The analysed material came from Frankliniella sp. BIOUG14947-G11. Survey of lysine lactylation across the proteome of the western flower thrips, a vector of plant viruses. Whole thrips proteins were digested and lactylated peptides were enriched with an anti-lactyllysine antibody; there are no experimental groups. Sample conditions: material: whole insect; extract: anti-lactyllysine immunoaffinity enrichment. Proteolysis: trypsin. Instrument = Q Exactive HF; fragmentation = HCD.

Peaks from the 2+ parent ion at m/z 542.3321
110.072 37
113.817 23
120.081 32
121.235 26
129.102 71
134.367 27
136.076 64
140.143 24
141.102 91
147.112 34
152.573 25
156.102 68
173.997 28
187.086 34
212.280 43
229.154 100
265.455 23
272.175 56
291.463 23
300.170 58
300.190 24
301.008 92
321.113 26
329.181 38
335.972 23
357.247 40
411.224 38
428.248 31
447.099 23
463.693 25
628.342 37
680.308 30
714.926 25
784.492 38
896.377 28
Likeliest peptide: LWQK[Lactyl]VKPL
Confidence: highly likely
Lower-ranked matches: none close
Molecular formula: C53H86N12O12
Mass error: +0.8 ppm
Share of listed intensity explained: 26%
Order not shown by the fragments: L1-W2, Q3-K4, P7-L8
Ions assigned: 229.154 y2; 357.247 y3; 784.492 y6; 300.170 b2; 628.342 b4; 272.175 a2; 428.248 internal QK[Lactyl]V